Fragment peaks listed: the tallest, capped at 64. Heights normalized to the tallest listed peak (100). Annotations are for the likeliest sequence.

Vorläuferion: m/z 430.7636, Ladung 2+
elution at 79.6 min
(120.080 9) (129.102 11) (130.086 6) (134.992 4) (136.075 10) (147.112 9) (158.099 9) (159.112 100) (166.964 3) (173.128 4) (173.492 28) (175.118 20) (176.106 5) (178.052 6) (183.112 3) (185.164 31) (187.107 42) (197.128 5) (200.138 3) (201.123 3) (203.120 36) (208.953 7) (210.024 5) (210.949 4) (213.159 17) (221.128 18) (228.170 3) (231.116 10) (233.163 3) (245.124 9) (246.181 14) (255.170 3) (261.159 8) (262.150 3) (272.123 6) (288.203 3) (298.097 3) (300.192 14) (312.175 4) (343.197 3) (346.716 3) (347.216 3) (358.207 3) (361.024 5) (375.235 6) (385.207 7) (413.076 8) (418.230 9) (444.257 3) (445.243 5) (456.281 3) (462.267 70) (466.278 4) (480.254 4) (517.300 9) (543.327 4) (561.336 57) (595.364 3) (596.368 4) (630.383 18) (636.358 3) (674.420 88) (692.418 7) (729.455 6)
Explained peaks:
- 159.11: a2
- 173.13: int(SL-CO)
- 175.12: y1
- 183.11: int(SL-H2O)
- 185.16: int(VL-CO)
- 187.11: b2
- 201.12: int(SL)
- 213.16: int(VL)
- 245.12: y2-NH3
- 262.15: y2
- 300.19: b3
- 358.21: y3-NH3
- 375.24: y3
- 444.26: y4-H2O
- 445.24: y4-NH3
- 462.27: y4
- 543.33: y5-H2O
- 561.34: y5
- 674.42: y6
Hits:
  SVLVSLSR	0.99
Chemical formula: C37H69N11O12
Matched intensity: 59%
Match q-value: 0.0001
Organism: Mus musculus
Order not fixed by the main ion series: S1-V2
Apparently also in the isolation window: MVLVGDVK (2+, m/z 430.75): y1 147.11, b2 231.12, y2 246.18, y4 418.23, y5 517.30, y6 630.38, y7 729.46

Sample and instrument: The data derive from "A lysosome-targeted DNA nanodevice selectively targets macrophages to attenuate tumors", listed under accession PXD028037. Organism of origin: Mus musculus. The digestion used trypsin. Instrument: Orbitrap Fusion Lumos (fragmentation by HCD).